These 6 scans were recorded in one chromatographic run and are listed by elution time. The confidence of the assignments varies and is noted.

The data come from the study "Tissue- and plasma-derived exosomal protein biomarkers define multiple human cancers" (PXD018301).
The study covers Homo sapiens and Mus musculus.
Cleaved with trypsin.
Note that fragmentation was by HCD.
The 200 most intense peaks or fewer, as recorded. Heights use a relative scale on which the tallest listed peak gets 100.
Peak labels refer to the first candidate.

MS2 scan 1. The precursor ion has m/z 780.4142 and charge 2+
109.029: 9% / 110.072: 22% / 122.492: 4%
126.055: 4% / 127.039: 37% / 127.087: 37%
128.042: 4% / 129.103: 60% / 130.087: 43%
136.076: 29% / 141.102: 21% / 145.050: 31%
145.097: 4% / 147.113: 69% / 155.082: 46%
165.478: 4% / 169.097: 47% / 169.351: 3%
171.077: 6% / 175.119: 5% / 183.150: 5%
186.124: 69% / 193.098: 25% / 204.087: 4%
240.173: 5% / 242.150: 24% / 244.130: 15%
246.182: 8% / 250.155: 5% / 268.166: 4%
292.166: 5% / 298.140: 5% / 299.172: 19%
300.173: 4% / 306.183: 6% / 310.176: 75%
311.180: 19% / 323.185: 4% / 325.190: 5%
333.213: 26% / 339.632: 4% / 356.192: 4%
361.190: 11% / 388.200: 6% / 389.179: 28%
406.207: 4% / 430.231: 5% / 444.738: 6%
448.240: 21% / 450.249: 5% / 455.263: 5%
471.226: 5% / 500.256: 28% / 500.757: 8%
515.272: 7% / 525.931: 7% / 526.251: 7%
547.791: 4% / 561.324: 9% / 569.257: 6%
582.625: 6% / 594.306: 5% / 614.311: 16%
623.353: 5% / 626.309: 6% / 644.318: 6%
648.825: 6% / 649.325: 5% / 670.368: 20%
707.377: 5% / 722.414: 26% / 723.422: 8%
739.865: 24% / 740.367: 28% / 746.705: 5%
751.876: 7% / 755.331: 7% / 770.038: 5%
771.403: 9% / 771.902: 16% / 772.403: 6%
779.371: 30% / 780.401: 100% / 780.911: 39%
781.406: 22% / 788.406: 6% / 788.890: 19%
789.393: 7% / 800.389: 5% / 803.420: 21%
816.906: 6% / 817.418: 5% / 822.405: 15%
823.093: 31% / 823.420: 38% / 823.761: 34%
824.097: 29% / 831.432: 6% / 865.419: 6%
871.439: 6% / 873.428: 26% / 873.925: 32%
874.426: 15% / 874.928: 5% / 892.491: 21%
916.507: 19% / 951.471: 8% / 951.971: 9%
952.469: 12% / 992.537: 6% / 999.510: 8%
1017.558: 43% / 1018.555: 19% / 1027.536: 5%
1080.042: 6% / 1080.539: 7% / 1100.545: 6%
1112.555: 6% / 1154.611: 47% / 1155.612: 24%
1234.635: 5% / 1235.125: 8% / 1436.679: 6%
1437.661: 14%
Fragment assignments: 147.11 y1 | 246.18 y2 | 333.21 y3 | 448.24 y4 | 561.32 y5 | 803.42 y7 | 916.51 y8 | 1017.56 y9 | 1154.61 y10 | 670.37 y11++ | 406.21 b3 | 644.32 b5 | 871.44 b7 | 999.51 b8 | 500.26 b8++ | 614.31 b10++ | 129.10 y1-H2O | 130.09 y1-NH3 | 430.23 y4-H2O | 450.25 y8-NH3++ | 388.20 b3-H2O | 389.18 b3-NH3 | 526.25 b4-NH3 | 626.31 b5-H2O | 740.37 b6-NH3 | 547.79 b9-H2O++ | 648.83 b11-H2O++ | 193.10 a2 | 771.40 precursor-H2O++ | 771.90 precursor-NH3++ | 356.19 int. LNQ | 110.07 imm(H) | 136.08 imm(Y) | 500.76 b8++ isotope | 649.33 b11-H2O++ isotope | 772.40 precursor-NH3++ isotope | 1018.56 y9 isotope | 1155.61 y10 isotope
Rank 1: GYK(+57.02)HTLNQIDSVK
ID confidence: moderate, 70%
Alternatives: something unlisted - very weak, 30%

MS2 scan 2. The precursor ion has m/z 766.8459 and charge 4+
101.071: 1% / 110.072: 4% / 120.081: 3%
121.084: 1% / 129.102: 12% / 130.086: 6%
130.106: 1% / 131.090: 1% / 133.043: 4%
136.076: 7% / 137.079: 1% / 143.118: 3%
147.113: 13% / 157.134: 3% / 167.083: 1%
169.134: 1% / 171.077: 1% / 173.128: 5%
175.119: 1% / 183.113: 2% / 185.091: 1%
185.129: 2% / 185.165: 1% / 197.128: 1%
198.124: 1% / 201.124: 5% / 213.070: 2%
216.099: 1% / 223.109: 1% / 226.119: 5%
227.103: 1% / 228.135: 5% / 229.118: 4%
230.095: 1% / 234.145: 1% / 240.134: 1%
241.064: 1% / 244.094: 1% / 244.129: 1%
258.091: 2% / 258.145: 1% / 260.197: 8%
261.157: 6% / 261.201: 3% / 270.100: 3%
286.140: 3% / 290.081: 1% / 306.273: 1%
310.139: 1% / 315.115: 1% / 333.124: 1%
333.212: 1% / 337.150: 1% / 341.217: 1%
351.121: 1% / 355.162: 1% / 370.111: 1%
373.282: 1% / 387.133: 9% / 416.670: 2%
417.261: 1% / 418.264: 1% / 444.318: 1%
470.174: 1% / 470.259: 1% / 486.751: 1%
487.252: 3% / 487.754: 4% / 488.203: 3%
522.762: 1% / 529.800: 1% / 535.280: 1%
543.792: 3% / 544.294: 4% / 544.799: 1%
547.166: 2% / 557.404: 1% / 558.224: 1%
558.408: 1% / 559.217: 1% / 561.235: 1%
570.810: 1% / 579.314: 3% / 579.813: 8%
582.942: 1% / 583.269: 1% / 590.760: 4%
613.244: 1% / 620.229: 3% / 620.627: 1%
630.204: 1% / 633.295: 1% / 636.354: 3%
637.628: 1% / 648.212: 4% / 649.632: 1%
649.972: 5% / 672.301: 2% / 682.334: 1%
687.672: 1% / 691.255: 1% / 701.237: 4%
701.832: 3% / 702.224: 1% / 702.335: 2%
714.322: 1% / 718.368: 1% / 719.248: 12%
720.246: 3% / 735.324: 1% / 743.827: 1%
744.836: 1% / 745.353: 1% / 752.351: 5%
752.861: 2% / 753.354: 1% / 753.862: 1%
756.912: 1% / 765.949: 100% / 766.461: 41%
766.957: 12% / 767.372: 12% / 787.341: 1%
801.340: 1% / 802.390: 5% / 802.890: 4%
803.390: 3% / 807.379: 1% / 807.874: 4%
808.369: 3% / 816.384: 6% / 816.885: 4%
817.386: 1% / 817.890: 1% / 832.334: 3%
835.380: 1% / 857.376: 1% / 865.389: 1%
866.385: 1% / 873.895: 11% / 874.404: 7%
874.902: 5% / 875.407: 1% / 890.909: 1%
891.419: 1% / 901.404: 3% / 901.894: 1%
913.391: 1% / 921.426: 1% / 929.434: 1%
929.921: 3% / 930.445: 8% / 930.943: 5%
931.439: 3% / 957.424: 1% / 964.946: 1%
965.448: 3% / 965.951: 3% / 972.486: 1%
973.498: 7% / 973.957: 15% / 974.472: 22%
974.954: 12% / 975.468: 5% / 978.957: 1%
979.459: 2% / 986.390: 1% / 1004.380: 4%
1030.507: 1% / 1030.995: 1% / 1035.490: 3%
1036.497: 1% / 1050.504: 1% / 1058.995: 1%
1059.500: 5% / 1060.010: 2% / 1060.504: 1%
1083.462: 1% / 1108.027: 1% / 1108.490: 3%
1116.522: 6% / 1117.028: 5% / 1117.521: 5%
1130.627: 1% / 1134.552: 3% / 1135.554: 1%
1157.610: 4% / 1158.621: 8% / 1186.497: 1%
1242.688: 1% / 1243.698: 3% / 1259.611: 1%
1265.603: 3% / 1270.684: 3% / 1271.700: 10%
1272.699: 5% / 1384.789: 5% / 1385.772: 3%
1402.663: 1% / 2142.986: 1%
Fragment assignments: 147.11 y1 | 261.16 y2 | 1035.49 y8 | 1134.55 y9 | 1265.60 y10 | 633.30 y10++ | 1402.66 y11 | 701.83 y11++ | 752.35 y12++ | 816.38 y13++ | 873.90 y14++ | 930.45 y15++ | 620.63 y15+++ | 973.96 y16++ | 1030.51 y17++ | 1116.52 y19++ | 258.09 b2 | 387.13 b3 | 547.17 b4 | 648.21 b5 | 719.25 b6 | 832.33 b7 | 1004.38 b9 | 129.10 y1-H2O | 130.09 y1-NH3 | 244.13 y2-NH3 | 807.38 y13-H2O++ | 807.87 y13-NH3++ | 865.39 y14-NH3++ | 921.43 y15-H2O++ | 964.95 y16-H2O++ | 965.45 y16-NH3++ | 1050.50 y18-NH3++ | 630.20 b5-H2O | 701.24 b6-H2O | 1186.50 b11-H2O | 133.04 a1 | 230.10 a2 | 691.26 a6 | 240.13 int. GLS-H2O | 258.15 int. GLS | 286.14 int. IDG | 333.12 int. C(+57.02)TA | 559.22 int. PEC(+57.02)TA | 672.30 int. PEC(+57.02)TAI | 101.07 imm(Q) | 110.07 imm(H) | 130.11 y1-H2O isotope | 131.09 y1-NH3 isotope | 702.34 y11++ isotope | 720.25 b6 isotope | 808.37 y13-NH3++ isotope | 816.89 y13++ isotope | 817.39 y13++ 2nd isotope | 817.89 y13++ 3rd isotope | 874.40 y14++ isotope | 874.90 y14++ 2nd isotope | 875.41 y14++ 3rd isotope | 930.94 y15++ isotope | 931.44 y15++ 2nd isotope | 965.95 y16-NH3++ isotope | 1036.50 y8 isotope | 1117.03 y19++ isotope | 1117.52 y19++ 2nd isotope | 1135.55 y9 isotope
Rank 1: C(+57.02)PEC(+57.02)TAIDGLSLDQTHMVERSEC(+57.02)INK picked at isotope +1
ID confidence: very strong, 99%

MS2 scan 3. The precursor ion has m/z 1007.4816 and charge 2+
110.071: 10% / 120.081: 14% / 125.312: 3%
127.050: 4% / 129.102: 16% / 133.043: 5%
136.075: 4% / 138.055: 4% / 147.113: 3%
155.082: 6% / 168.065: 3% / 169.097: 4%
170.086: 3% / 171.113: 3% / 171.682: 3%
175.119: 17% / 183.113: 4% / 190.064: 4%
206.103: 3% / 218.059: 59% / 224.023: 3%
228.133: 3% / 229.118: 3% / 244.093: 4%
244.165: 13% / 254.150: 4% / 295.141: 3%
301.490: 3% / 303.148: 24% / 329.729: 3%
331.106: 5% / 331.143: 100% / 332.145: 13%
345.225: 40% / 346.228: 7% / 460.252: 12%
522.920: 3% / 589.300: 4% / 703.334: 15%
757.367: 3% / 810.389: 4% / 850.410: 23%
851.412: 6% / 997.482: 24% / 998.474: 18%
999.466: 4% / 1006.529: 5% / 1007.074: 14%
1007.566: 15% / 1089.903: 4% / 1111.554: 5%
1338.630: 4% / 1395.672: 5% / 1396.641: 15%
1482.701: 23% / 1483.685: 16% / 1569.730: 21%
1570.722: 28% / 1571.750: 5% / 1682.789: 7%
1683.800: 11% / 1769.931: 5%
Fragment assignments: 175.12 y1 | 345.23 y3 | 460.25 y4 | 589.30 y5 | 703.33 y6 | 850.41 y7 | 997.48 y8 | 1338.63 y11 | 1395.67 y12 | 1482.70 y13 | 1569.73 y14 | 1682.79 y15 | 218.06 b2 | 331.14 b3 | 133.04 a1 | 190.06 a2 | 303.15 a3 | 171.11 int. GI | 228.13 int. NL | 244.09 int. NE | 120.08 imm(F) | 332.15 b3 isotope | 346.23 y3 isotope | 851.41 y7 isotope | 1570.72 y14 isotope | 1683.80 y15 isotope
Rank 1: C(+57.02)GILSSGNNLFFNEDGLR picked at isotope +1
ID confidence: very strong, 99%

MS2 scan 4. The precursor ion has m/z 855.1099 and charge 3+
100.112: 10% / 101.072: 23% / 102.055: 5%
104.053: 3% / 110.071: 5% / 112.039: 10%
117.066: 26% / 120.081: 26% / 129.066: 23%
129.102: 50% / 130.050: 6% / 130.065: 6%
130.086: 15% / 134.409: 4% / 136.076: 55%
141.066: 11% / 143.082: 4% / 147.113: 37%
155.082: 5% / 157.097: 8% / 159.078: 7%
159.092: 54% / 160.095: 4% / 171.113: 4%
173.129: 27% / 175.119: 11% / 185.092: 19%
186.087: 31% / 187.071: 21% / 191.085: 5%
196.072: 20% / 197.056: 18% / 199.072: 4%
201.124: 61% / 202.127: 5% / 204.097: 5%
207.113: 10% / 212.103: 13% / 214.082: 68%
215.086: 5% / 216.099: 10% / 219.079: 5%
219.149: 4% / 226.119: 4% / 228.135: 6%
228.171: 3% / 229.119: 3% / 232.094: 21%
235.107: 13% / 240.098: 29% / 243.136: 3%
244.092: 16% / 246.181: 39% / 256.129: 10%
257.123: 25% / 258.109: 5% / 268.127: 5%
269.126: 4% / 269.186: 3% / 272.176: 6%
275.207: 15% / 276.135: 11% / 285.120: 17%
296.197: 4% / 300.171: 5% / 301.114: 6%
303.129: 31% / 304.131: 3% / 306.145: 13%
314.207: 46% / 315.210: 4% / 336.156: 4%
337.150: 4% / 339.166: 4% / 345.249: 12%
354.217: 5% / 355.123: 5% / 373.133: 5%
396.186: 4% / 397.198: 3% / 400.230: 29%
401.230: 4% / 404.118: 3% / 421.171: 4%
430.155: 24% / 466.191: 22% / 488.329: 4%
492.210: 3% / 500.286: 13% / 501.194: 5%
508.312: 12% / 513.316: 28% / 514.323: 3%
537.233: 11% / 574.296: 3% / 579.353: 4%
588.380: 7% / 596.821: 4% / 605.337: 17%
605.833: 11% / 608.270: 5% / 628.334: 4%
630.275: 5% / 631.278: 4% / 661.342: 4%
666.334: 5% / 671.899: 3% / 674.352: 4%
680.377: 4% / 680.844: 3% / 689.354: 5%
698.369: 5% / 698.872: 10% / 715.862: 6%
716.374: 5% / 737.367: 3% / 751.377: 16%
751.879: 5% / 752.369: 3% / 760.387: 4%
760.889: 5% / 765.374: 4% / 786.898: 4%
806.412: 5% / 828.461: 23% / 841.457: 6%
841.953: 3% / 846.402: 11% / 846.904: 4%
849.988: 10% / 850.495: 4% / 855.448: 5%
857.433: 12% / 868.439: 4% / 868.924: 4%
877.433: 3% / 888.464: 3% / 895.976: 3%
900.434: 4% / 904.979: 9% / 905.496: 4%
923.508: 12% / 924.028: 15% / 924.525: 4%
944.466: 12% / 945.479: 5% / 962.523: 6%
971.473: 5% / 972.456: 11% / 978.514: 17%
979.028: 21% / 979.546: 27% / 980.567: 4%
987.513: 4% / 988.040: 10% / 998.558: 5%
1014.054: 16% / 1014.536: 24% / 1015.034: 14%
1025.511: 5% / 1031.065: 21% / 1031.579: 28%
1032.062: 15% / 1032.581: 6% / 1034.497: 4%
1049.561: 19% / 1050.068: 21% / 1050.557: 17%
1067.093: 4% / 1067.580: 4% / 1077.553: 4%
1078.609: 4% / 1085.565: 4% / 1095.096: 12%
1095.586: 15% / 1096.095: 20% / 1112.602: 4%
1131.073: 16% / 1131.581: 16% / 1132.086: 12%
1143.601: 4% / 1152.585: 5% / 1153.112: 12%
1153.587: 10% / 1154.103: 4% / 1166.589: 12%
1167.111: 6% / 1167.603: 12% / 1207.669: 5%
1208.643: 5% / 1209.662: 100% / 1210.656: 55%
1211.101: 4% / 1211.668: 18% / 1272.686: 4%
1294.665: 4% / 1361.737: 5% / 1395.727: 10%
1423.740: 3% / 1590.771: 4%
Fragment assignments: 147.11 y1 | 246.18 y2 | 345.25 y3 | 173.13 y3++ | 508.31 y4 | 579.35 y5 | 979.55 y8 | 1361.74 y12 | 904.98 y15++ | 978.51 y16++ | 1014.05 y17++ | 1049.56 y18++ | 1131.07 y19++ | 1166.59 y20++ | 232.09 b2 | 303.13 b3 | 466.19 b4 | 537.23 b5 | 608.27 b6 | 129.10 y1-H2O | 130.09 y1-NH3 | 228.17 y2-H2O | 962.52 y8-NH3 | 895.98 y15-H2O++ | 214.08 b2-H2O | 285.12 b3-H2O | 117.07 a1 | 204.10 a2 | 306.15 int. AYA | 336.16 int. TAY | 101.07 imm(Q) | 120.08 imm(F) | 136.08 imm(Y) | 159.09 imm(W) | 160.10 imm(W) isotope | 215.09 b2-H2O isotope | 304.13 b3 isotope | 1050.07 y18++ isotope | 1131.58 y19++ isotope | 1132.09 y19++ 2nd isotope
Rank 1: (+57.02)-SSAYAAFQYRPPSTWLTAYVVK
ID confidence: weak, 40%
Alternatives: something unlisted - weak, 60%

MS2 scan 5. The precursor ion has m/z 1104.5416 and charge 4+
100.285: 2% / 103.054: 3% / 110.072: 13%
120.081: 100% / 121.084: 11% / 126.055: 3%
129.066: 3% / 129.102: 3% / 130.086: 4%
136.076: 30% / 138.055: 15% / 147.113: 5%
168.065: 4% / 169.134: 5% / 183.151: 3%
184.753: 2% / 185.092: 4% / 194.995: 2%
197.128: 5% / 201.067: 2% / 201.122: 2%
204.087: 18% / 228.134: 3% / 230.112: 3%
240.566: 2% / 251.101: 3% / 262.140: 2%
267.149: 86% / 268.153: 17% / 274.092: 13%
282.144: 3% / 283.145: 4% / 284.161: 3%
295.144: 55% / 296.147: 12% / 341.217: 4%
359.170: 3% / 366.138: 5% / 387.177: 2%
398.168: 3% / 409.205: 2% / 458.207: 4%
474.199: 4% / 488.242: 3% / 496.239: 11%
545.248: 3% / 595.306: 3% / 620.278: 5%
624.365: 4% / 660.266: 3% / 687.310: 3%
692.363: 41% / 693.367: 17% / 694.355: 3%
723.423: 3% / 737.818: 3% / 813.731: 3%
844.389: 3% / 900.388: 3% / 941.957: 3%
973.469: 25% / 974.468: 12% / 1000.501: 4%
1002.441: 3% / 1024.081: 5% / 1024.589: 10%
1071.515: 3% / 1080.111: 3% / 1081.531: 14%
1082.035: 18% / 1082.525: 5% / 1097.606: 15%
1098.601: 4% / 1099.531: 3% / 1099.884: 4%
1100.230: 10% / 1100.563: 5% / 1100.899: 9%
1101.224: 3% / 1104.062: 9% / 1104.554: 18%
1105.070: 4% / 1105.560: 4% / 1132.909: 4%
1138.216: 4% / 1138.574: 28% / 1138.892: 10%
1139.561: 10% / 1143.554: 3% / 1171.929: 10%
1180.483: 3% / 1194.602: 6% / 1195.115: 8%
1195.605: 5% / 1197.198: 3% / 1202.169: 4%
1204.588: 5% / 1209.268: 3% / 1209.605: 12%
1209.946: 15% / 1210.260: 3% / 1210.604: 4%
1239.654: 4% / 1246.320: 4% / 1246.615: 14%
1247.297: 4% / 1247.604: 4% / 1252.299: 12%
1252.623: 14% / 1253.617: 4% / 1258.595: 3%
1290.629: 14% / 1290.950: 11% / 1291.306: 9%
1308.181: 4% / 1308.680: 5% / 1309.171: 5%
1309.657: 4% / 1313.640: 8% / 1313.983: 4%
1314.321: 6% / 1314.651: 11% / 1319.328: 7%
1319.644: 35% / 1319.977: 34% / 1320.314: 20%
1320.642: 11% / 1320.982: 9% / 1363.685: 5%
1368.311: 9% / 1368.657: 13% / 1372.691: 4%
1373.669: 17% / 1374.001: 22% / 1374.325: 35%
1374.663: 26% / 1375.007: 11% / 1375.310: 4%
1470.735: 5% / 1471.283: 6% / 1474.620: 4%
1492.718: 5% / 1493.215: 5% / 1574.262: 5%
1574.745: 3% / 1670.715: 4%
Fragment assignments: 147.11 y1 | 262.14 y2 | 409.21 y3 | 496.24 y4 | 595.31 y5 | 692.36 y6 | 973.47 y9 | 1081.53 y19++ | 1194.60 y21++ | 1308.18 y23++ | 1099.88 y29+++ | 1209.27 y32+++ | 1319.33 y35+++ | 1373.67 y36+++ | 295.14 b2 | 458.21 b3 | 545.25 b4 | 660.27 b5 | 1474.62 b12 | 737.82 b12++ | 1670.72 b14 | 1492.72 b25++ | 1071.52 b27+++ | 129.10 y1-H2O | 130.09 y1-NH3 | 941.96 y17-NH3++ | 1363.69 y24-NH3++ | 267.15 a2 | 1099.53 precursor-H2O++++ | 169.13 int. PV-CO | 197.13 int. PV | 228.13 int. VQ | 251.10 int. YS | 284.16 int. PVS | 341.22 int. VQL | 398.17 int. FYS | 110.07 imm(H) | 120.08 imm(F) | 136.08 imm(Y) | 121.08 imm(F) isotope | 268.15 a2 isotope | 296.15 b2 isotope | 693.37 y6 isotope | 974.47 y9 isotope | 1082.04 y19++ isotope | 1209.61 y32+++ isotope | 1209.95 y32+++ 2nd isotope | 1308.68 y23++ isotope | 1309.17 y23++ 2nd isotope | 1374.00 y36+++ isotope | 1374.33 y36+++ 2nd isotope | 1374.66 y36+++ 3rd isotope | 1493.22 b25++ isotope
Rank 1: FFYSDQNVDSRDPVQLNLLYVQARDDILN(+0.98)GSHPVSFDK picked at isotope +2
ID confidence: strong, 90%

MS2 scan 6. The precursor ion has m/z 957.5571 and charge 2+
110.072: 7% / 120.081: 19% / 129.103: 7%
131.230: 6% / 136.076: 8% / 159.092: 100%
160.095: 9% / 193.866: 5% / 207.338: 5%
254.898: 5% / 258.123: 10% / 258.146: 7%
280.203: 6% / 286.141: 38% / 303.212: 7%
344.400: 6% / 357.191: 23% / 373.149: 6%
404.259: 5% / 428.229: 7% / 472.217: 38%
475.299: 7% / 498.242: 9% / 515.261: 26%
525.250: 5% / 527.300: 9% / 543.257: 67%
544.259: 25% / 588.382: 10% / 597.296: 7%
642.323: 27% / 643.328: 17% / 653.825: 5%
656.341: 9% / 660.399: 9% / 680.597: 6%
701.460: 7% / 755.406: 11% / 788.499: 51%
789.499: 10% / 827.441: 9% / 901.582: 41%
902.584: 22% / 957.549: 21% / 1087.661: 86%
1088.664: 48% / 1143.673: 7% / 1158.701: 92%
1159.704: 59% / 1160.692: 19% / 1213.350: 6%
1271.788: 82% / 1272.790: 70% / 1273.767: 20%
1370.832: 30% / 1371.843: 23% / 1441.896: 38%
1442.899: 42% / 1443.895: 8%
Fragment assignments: 303.21 y2 | 404.26 y3 | 475.30 y4 | 588.38 y5 | 701.46 y6 | 788.50 y7 | 901.58 y8 | 1087.66 y9 | 1158.70 y10 | 1271.79 y11 | 1370.83 y12 | 1441.90 y13 | 286.14 b3 | 472.22 b4 | 543.26 b5 | 642.32 b6 | 755.41 b7 | 129.10 y1-H2O | 525.25 b5-H2O | 258.15 a3 | 515.26 a5 | 258.12 int. WA | 357.19 int. GLW | 428.23 int. GLWA | 159.09 imm(W) | 160.10 imm(W) isotope | 544.26 b5 isotope | 643.33 b6 isotope | 789.50 y7 isotope | 902.58 y8 isotope | 1088.66 y9 isotope | 1159.70 y10 isotope | 1272.79 y11 isotope | 1371.84 y12 isotope | 1442.90 y13 isotope | 1443.90 y13 2nd isotope
Rank 1: DGLWAVLAWLSILATRK picked at isotope +1
ID confidence: very strong, 99%